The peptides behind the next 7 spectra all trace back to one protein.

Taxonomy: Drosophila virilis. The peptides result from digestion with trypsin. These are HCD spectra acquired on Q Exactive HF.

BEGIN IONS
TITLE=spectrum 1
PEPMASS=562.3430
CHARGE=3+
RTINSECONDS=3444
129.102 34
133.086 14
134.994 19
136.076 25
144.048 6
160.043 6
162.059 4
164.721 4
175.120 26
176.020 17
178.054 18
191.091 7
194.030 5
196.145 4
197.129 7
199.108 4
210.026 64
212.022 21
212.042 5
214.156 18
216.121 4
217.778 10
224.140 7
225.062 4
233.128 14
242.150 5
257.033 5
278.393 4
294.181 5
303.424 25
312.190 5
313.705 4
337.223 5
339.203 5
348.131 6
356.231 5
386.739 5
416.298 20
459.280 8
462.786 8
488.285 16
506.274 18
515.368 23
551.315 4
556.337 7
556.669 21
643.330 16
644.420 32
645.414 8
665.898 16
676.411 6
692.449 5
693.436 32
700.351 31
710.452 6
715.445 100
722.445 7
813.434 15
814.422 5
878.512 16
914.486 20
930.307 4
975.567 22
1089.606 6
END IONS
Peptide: QLIKLNPYAEVLKR (prob. 99%)
Fragment assignments: 175.120 is y1 | 416.298 is y3 | 515.368 is y4 | 644.420 is y5 | 715.445 is y6 | 878.512 is y7 | 975.567 is y8 | 488.285 is y8(2+) | 1089.606 is y9 | 665.898 is y11(2+) | 722.445 is y12(2+) | 242.150 is b2 | 710.452 is b6 | 313.705 is y5-H2O(2+) | 224.140 is b2-H2O | 337.223 is b3-H2O | 692.449 is b6-H2O | 693.436 is b6-NH3 | 214.156 is a2 | 556.337 is precursor-H2O(3+) | 556.669 is precursor-NH3(3+) | 356.231 is int(KLN) | 136.076 is imm(Y)

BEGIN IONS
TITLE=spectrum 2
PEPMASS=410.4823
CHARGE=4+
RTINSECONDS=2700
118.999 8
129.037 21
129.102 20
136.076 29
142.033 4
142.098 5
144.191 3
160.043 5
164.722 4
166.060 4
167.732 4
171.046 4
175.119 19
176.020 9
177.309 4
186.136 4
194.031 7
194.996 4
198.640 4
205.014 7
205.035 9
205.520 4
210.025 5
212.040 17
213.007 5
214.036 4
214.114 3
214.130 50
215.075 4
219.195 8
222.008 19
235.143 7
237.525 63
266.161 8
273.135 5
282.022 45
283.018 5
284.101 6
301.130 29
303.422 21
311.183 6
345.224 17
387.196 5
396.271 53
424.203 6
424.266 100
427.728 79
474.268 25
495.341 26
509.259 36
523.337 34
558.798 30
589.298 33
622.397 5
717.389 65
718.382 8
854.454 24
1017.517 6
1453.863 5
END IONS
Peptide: RGPLVVYHKDEGLR (prob. 99%)
Fragment assignments: 175.119 is y1 | 345.224 is y3 | 474.268 is y4 | 589.298 is y5 | 717.389 is y6 | 854.454 is y7 | 427.728 is y7(2+) | 1017.517 is y8 | 509.259 is y8(2+) | 558.798 is y9(2+) | 214.130 is b2 | 311.183 is b3 | 424.266 is b4 | 523.337 is b5 | 622.397 is b6 | 186.136 is a2 | 396.271 is a4 | 495.341 is a5 | 266.161 is int(HK) | 273.135 is int(YH-CO) | 301.130 is int(YH) | 136.076 is imm(Y)

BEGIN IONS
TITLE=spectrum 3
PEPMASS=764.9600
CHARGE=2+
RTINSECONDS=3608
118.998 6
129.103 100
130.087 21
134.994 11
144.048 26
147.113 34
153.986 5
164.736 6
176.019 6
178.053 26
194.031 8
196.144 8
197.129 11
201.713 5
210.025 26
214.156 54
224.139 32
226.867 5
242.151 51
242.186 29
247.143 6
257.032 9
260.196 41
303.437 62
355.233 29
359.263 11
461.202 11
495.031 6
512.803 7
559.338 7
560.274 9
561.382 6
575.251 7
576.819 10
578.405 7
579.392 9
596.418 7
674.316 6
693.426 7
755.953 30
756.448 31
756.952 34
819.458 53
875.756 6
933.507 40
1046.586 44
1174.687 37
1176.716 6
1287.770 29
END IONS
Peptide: QLIKLNPYAEVLK (prob. 99%)
Fragment assignments: 147.113 is y1 | 260.196 is y2 | 359.263 is y3 | 559.338 is y5 | 819.458 is y7 | 933.507 is y8 | 1046.586 is y9 | 1174.687 is y10 | 1287.770 is y11 | 242.151 is b2 | 355.233 is b3 | 596.418 is b5 | 129.103 is y1-H2O | 130.087 is y1-NH3 | 242.186 is y2-H2O | 224.139 is b2-H2O | 578.405 is b5-H2O | 579.392 is b5-NH3 | 693.426 is b6-NH3 | 512.803 is b9-NH3(2+) | 576.819 is b10-H2O(2+) | 214.156 is a2 | 755.953 is precursor-H2O(2+) | 756.448 is precursor-NH3(2+) | 461.202 is int(PYAE) | 560.274 is int(PYAEV) | 756.952 is precursor-NH3(2+) M+1

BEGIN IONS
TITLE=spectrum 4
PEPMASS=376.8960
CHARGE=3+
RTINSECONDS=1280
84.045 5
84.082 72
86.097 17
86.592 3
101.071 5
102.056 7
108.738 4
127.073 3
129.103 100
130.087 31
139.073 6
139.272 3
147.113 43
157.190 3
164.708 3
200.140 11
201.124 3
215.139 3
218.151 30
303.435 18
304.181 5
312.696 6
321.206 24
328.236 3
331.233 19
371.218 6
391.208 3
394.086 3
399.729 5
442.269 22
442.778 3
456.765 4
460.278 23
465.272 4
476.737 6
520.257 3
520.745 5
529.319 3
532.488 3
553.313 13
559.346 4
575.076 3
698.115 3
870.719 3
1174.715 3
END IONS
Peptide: AKKQNVELAK (prob. 99%)
Fragment assignments: 147.113 is y1 | 218.151 is y2 | 331.233 is y3 | 460.278 is y4 | 559.346 is y5 | 465.272 is y8(2+) | 529.319 is y9(2+) | 200.140 is b2 | 328.236 is b3 | 399.729 is b7(2+) | 129.103 is y1-H2O | 130.087 is y1-NH3 | 201.124 is y2-NH3 | 442.269 is y4-H2O | 456.765 is y8-NH3(2+) | 553.313 is b5-NH3 | 371.218 is precursor-NH3(3+) | 84.045 is imm(E-H2O) | 84.082 is imm(K-NH3) | 86.097 is imm(L/I) | 101.071 is imm(Q) | 102.056 is imm(E)

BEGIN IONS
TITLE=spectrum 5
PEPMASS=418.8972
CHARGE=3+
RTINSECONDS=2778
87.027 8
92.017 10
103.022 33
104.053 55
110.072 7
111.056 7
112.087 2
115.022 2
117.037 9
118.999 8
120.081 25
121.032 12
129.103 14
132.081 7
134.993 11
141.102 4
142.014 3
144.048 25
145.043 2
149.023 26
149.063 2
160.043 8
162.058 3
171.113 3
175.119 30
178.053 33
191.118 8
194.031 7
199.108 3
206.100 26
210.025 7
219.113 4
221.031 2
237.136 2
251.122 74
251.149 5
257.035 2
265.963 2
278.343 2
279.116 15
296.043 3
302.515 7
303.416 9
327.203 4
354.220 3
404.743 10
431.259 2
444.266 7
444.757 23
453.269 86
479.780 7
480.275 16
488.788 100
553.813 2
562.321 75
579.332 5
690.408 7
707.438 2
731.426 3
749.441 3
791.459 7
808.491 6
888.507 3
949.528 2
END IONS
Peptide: MFAPTKTFRR (prob. 99%)
Fragment assignments: 175.119 is y1 | 579.332 is y4 | 707.438 is y5 | 354.220 is y5(2+) | 404.743 is y6(2+) | 453.269 is y7(2+) | 302.515 is y7(3+) | 488.788 is y8(2+) | 562.321 is y9(2+) | 279.116 is b2 | 690.408 is y5-NH3 | 791.459 is y6-NH3 | 888.507 is y7-NH3 | 444.266 is y7-H2O(2+) | 444.757 is y7-NH3(2+) | 479.780 is y8-H2O(2+) | 480.275 is y8-NH3(2+) | 553.813 is y9-NH3(2+) | 251.122 is a2 | 171.113 is int(PT-CO) | 191.118 is int(FA-CO) | 199.108 is int(PT) | 219.113 is int(FA) | 327.203 is int(PTK) | 104.053 is imm(M) | 112.087 is imm(R-NH3) | 120.081 is imm(F)

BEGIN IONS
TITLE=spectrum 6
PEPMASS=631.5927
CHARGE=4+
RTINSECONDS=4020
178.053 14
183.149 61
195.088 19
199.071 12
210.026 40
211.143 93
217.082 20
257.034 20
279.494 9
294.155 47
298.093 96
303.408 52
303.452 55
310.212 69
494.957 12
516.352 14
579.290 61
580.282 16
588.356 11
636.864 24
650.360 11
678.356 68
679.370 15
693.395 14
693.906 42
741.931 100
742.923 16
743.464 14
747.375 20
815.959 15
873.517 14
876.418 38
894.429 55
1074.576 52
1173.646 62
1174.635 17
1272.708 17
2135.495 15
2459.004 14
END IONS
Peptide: GHVIDGVSEFPLVVSDEVQKLQK (prob. 99%)
Fragment assignments: 516.352 is y4 | 743.464 is y6 | 1074.576 is y9 | 1173.646 is y10 | 1272.708 is y11 | 636.864 is y11(2+) | 693.395 is y12(2+) | 741.931 is y13(2+) | 494.957 is y13(3+) | 195.088 is b2 | 294.155 is b3 | 579.290 is b6 | 678.356 is b7 | 894.429 is b9 | 747.375 is b8-H2O | 876.418 is b9-H2O | 650.360 is a7 | 183.149 is int(PL-CO) | 199.071 is int(SE-H2O) | 211.143 is int(PL) | 217.082 is int(SE) | 310.212 is int(PLV)

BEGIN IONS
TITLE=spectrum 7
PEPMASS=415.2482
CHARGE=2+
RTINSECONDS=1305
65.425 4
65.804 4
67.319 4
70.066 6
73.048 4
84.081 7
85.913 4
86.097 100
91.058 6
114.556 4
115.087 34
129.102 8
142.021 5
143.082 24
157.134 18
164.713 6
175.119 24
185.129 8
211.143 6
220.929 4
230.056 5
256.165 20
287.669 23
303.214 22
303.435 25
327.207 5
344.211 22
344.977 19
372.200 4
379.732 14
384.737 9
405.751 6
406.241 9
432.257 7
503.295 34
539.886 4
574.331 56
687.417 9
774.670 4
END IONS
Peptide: AALAAEKR (prob. 99%)
Fragment assignments: 175.119 is y1 | 303.214 is y2 | 432.257 is y3 | 503.295 is y4 | 574.331 is y5 | 287.669 is y5(2+) | 687.417 is y6 | 344.211 is y6(2+) | 379.732 is y7(2+) | 143.082 is b2 | 256.165 is b3 | 327.207 is b4 | 115.087 is a2 | 406.241 is precursor-H2O(2+) | 157.134 is int(AL-CO) | 185.129 is int(AL) | 84.081 is imm(K-NH3) | 86.097 is imm(L/I)

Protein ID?
Large ribosomal subunit protein uL4 C-terminal domain-containing protein (Dvir\GJ10395, B4M6G6).

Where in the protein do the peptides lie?
MFAPTKTFRR (104-113), GHVIDGVSEFPLVVSDEVQKLQK (144-166), RGPLVVYHKDEGLR (208-221), QLIKLNPYAEVLK (327-339), QLIKLNPYAEVLKR (327-340), AALAAEKR (342-349), AKKQNVELAK (358-367).

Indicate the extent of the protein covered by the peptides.
Sequence coverage: 79/401 residues, 20%.